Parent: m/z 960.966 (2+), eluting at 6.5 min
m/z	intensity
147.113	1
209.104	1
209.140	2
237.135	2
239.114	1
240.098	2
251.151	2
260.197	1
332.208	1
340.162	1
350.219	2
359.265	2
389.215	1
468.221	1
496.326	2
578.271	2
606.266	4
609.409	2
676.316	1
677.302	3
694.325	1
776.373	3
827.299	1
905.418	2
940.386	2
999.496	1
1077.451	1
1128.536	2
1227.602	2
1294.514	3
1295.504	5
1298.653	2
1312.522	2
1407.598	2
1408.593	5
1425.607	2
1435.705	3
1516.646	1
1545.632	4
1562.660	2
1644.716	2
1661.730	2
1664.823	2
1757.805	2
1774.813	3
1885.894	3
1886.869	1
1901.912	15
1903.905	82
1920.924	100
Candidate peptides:
#1 QQTQHAVEGDCDIHVLK: confident
Mods: none
Elemental formula: C80H129N25O28S
Calculated monoisotopic mass: 1919.9160 Da
Share of listed intensity explained: 60%
Bond coverage: 11 of 16
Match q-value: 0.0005
Peak labels:
147.113 y1
260.197 y2
359.265 y3
496.326 y4
609.409 y5
999.496 y9
1128.536 y10
1227.602 y11
1298.653 y12
1435.705 y13
1664.823 y15
694.325 b6
1312.522 b12
1425.607 b13
1562.660 b14
1661.730 b15
1774.813 b16
239.114 b2-H2O
240.098 b2-NH3
340.162 b3-H2O
468.221 b4-H2O
606.266 b5-NH3
676.316 b6-H2O
677.302 b6-NH3
776.373 b7-NH3
905.418 b8-NH3
1077.451 b10-NH3
1294.514 b12-H2O
1295.504 b12-NH3
1407.598 b13-H2O
1408.593 b13-NH3
1545.632 b14-NH3
1644.716 b15-NH3
1757.805 b16-NH3
1920.924 prec
350.219 internal-IHV

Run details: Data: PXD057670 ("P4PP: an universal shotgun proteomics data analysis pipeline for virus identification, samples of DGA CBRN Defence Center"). Culture supernatant lysed in LDS buffer with beta-mercaptoethanol, heated, sonicated, bead-disrupted; proteins bound to Sera-Mag beads (SP3), ethanol-washed, on-bead trypsin digestion 15 min at 50°C; LC-MS/MS on Q Exactive. Conditions of this sample: strain: Vero; material: cell culture supernatant; extract: SP3 bead-based trypsin digest. The protease used was trypsin. MS used: Q Exactive.